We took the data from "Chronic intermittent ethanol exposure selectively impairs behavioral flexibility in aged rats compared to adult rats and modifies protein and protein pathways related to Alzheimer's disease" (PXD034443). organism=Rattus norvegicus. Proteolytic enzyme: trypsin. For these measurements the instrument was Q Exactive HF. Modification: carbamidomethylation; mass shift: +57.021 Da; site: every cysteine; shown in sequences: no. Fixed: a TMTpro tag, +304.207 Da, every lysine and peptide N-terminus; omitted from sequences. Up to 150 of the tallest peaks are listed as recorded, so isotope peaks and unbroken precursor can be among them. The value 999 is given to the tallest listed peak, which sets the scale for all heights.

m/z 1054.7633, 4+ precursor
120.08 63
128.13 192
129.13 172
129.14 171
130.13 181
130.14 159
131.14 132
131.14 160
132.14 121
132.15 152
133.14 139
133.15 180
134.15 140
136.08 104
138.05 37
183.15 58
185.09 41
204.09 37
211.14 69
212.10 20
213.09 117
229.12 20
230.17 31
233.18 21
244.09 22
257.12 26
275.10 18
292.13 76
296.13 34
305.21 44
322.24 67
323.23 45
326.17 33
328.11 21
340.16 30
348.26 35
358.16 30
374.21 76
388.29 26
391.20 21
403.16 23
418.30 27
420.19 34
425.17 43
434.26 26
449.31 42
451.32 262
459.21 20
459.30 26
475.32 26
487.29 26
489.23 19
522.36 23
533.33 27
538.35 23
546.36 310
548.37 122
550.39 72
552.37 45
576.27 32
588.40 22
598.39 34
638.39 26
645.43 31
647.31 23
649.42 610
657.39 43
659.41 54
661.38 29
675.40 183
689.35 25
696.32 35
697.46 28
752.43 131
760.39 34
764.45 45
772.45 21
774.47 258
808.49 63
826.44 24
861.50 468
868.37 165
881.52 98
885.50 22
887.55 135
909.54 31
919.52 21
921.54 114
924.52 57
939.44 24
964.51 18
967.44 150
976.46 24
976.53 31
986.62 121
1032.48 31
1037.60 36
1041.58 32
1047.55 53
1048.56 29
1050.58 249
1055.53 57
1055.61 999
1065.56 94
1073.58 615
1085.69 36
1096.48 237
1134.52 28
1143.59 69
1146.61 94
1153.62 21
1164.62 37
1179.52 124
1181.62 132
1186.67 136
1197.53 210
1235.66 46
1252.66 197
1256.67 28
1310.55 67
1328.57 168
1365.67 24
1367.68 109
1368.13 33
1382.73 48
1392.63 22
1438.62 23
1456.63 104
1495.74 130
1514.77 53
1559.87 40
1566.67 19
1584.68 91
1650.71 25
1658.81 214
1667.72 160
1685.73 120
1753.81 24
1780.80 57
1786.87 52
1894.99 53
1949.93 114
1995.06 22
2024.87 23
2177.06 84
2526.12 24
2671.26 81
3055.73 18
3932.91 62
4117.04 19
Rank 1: EM(ox)DGDVETMQQTIEDLEVASDPLYLPDPDPTK
Confidence: 99%
Modifications: oxidation on M2; Theoretical neutral mass: 4215.0260 Da; Backbone bonds with an ion: 19 of 31; From protein: Adaptor protein, phosphotyrosine interacting with PH domain and leucine zipper 1 (Appl1, A0ABK0M7T7); Location: 239-270; Protein's organism: Rattus norvegicus; Residues the ladder does not order: M2-D3, G4-D5, I13-D21, P22-Y24
Fragment annotation:
- 451.32: y1
- 552.37: y2
- 649.42: y3
- 764.45: y4
- 861.50: y5
- 976.53: y6
- 1073.58: y7
- 1186.67: y8
- 1559.87: y11
- 434.26: b1
- 696.32: b3
- 868.37: b5
- 967.44: b6
- 1096.48: b7
- 1197.53: b8
- 1328.57: b9
- 1456.63: b10
- 1584.68: b11
- 1685.73: b12
- 1032.48: b7-CH4SO
- 1179.52: b8-H2O
- 1310.55: b9-H2O
- 1392.63: b10-CH4SO
- 1438.62: b10-H2O
- 1566.67: b11-H2O
- 1667.72: b12-H2O
- 1780.80: b13-H2O
- 2024.87: b15-H2O
- 939.44: a6
- 183.15: PL-CO internal
- 185.09: DP-CO internal
- 211.14: PL internal
- 213.09: DP internal
- 229.12: VE internal
- 257.12: QQ internal
- 326.17: DPL internal
- 328.11: DPD internal
- 358.16: IED internal
- 374.21: PLY internal
- 425.17: PDPD internal
- 459.21: TIED internal
- 487.29: PLYL internal
- 489.23: DPLY internal
- 136.08: imm Y
- 305.21: cleaved tag
- 128.13: tag reporter
- 129.13: tag reporter
- 129.14: tag reporter
- 130.13: tag reporter
- 130.14: tag reporter
- 131.14: tag reporter
- 131.14: tag reporter
- 132.14: tag reporter
- 132.15: tag reporter
- 133.14: tag reporter
- 133.15: tag reporter
- 134.15: tag reporter
Probable second peptide in the scan: LDQLFEMADQYQYQVVLVEPK [z=3] - b2 533.33, y2 548.37, b3 661.38, b4 774.47, b5 921.54, b6 1050.58, b7 1181.62, b8 1252.66, b9 1367.68, b10 1495.74, b11 1658.81, b12 1786.87, b13 1949.93, b15 2177.06